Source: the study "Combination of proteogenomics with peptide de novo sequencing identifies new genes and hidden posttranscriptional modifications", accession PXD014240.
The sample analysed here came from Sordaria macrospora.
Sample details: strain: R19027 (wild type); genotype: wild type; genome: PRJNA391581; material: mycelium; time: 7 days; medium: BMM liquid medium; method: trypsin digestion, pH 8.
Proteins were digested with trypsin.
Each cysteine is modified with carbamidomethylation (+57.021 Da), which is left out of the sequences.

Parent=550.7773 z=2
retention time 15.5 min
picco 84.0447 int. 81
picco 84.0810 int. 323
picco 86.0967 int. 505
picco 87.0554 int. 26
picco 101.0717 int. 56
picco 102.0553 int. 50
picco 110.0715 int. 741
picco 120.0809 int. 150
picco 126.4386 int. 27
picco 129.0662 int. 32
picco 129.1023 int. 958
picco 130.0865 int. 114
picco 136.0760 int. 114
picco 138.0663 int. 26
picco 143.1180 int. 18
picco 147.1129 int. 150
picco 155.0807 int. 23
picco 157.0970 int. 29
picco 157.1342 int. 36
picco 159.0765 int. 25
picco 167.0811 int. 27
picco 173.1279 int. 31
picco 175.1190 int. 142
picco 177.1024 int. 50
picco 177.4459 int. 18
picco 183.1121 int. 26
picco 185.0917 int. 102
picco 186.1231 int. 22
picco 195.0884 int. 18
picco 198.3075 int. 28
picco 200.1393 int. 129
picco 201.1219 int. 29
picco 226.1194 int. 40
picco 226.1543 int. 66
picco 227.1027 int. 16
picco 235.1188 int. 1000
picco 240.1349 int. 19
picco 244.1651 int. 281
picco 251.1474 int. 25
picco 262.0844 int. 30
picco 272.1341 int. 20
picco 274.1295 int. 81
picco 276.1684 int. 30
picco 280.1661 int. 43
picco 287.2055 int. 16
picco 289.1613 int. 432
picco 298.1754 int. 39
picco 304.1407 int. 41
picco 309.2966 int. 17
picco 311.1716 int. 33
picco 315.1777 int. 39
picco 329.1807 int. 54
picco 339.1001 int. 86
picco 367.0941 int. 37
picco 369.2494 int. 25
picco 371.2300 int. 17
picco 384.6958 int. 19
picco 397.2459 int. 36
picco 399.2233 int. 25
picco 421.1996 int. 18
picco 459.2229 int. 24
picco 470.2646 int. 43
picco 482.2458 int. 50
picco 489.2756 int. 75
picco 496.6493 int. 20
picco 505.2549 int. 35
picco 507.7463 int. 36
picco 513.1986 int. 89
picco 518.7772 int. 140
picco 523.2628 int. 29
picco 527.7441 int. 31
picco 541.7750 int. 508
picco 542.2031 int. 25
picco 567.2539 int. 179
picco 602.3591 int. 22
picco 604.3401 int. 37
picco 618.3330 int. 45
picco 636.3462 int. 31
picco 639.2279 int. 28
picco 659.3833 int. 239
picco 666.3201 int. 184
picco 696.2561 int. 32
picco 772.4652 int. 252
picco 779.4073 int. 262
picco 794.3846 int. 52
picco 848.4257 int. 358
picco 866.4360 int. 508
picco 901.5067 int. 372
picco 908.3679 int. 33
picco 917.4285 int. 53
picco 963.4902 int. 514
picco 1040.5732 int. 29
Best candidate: HPSLVYDGGR
Est. probability: 0.99
PTMs: none | Calculated monoisotopic mass: 1099.5411 Da | Precursor mass error: -0.9 ppm | Explained intensity: 54% | Bond coverage: 7 of 9 | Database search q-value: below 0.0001 | Source protein: alpha-glucosidase (SMACR_08406, A0A8S8ZKS2) | Position in protein: 1013-1022 | Protein's organism: Sordaria macrospora
Peak annotations: 86.0967 is imm L/I | 110.0715 is imm H | 136.0760 is imm Y | 157.0970 is int(PS-CO) | 167.0811 is int(PS-H2O) | 173.1279 is int(SL-CO) | 175.1190 is y(1) | 183.1121 is int(SL-H2O) | 185.0917 is int(PS) | 201.1219 is int(SL) | 235.1188 is b(2) | 272.1341 is y(3)-NH3 | 280.1661 is int(PSL-H2O) | 289.1613 is y(3) | 298.1754 is int(PSL) | 304.1407 is b(3)-H2O | 397.2459 is int(PSLV) | 482.2458 is y(9)++ | 541.7750 is prec-H2O++ | 567.2539 is y(5) | 666.3201 is y(6) | 779.4073 is y(7) | 794.3846 is b(7)-H2O | 848.4257 is y(8)-H2O | 866.4360 is y(8) | 963.4902 is y(9)
Further peaks fit a co-eluting peptide: AKELGLTNVR (2+, m/z 550.82): 200.1393 is b(2) | 329.1807 is b(3) | 489.2756 is y(4) | 602.3591 is y(5) | 659.3833 is y(6) | 772.4652 is y(7) | 901.5067 is y(8)